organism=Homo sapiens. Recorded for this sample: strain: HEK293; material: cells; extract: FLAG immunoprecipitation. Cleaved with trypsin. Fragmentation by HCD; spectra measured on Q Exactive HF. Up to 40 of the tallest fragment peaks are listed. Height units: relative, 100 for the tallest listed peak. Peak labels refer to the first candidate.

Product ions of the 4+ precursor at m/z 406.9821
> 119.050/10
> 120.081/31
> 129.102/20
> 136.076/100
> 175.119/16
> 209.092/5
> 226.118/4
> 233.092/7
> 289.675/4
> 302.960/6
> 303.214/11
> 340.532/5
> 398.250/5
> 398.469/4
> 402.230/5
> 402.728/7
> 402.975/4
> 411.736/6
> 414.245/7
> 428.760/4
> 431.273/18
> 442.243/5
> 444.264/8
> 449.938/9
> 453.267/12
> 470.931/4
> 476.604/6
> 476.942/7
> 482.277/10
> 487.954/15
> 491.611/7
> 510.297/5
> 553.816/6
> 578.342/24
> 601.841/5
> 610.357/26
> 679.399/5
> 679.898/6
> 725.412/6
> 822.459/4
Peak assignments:
imm. Y: 136.076
imm. F: 120.081
y9++: 610.357
y4: 578.342
y3: 431.273
y1: 175.119
y11+++: 487.954
y2: 303.214
y10+++: 449.938
prec-NH3++++: 402.728
y3-NH3: 414.245
y6++: 411.736
y5: 725.412
y8++: 553.816
b6++: 402.230
y9-NH3++: 601.841
internal LRQ: 398.250
b7-NH3++: 442.243
internal QP: 226.118
prec-NH3++++ isotope: 402.975
y4++: 289.675
y6: 822.459
Putative IDs:
- YNKLRQPFFQKR: 99%
Mods: none
Formula: C76H117N23O17
Monoisotopic mass: 1623.8998 Da
Error: -0.3 ppm
Explained intensity: 71%
Bonds covered: 10 of 11
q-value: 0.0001
Observed mass: 1623.899 Da